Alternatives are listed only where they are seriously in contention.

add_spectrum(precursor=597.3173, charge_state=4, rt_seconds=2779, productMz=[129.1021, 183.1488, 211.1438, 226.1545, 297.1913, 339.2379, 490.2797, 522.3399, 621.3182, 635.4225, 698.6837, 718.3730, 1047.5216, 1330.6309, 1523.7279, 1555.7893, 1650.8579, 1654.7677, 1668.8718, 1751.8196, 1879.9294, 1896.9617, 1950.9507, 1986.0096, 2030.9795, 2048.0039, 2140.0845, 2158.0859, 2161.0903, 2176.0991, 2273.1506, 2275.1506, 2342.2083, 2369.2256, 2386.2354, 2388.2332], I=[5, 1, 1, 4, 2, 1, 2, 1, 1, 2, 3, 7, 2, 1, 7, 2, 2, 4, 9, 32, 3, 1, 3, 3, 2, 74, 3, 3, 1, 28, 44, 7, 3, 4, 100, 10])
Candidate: LPKPAKPMSQMRMATPMLMRA
Confidence: very high
Could also be: none
Modifications: none | Molecular formula: C102H180N30O25S5 | Share of listed intensity explained: 88% | Bonds covered: 11 of 20 | Residues the ladder does not order: S9-T15, L18-A21
Assignments: 490.2797 [y4] | 621.3182 [y5] | 718.3730 [y6] | 1523.7279 [y13] | 1654.7677 [y14] | 1751.8196 [y15] | 1879.9294 [y16] | 1950.9507 [y17] | 2048.0039 [y18] | 2176.0991 [y19] | 2273.1506 [y20] | 211.1438 [b2] | 339.2379 [b3] | 635.4225 [b6] | 1668.8718 [b15] | 1896.9617 [b17] | 2030.9795 [y18-NH3] | 2158.0859 [y19-H2O] | 1650.8579 [b15-H2O] | 183.1488 [a2] | 2386.2354 [prec] | 226.1545 [internal PK] | 297.1913 [internal KPA] | 522.3399 [internal PKPAK]

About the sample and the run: organism=Bos taurus. Measurement was carried out with no protease digestion.